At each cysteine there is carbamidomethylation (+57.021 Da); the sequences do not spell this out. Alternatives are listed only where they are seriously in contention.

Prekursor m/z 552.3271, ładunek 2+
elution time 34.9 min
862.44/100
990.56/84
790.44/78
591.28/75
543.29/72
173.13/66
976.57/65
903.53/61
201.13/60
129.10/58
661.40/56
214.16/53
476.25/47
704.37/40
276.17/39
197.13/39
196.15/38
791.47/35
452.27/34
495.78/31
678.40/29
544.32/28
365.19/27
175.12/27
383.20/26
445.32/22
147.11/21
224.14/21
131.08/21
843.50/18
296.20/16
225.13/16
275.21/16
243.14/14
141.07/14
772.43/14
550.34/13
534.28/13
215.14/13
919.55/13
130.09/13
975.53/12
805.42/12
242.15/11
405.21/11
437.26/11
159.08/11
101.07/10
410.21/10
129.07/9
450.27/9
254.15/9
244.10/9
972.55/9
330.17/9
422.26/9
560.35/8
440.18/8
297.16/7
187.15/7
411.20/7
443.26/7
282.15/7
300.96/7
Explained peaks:
147.11  y1
275.21  y2
445.32  y4
560.35  y5
661.40  y6
790.44  y7
903.53  y8
452.27  y8 2+
990.56  y9
495.78  y9 2+
201.13  b2
129.10  y1-H2O
130.09  y1-NH3
772.43  y7-H2O
443.26  y8-H2O 2+
972.55  y9-H2O
296.20  b3-H2O
173.13  a2
330.17  int SIE
Leading candidate: ISIETDGLKK
Posterior probability: 99%
Runners-up: none
PTMs: none
Formula: C48H86N12O17
Monoisotopic mass: 1102.6234 Da
Explained intensity: 38%
Bonds covered: 8 of 9
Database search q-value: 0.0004
Observed mass: 1102.640 Da
Residues whose order the peaks leave open: G7-L8
Probable co-eluting peptide: QLGTLDAETR/2 at m/z 552.30, with y1 175.12, b2 242.15, y2 276.17, y3 405.21, y4 476.25, y5 591.28, y6 704.37, y7 805.42, y8 862.44, y9 975.53

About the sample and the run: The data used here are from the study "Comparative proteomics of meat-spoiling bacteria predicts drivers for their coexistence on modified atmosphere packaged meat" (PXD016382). Sample conditions: material: bacterial cells; medium: meat simulation medium; time: exponential growth phase. The proteins underwent trypsin digestion. The spectra come from Q Exactive HF-X, and fragmentation was by HCD.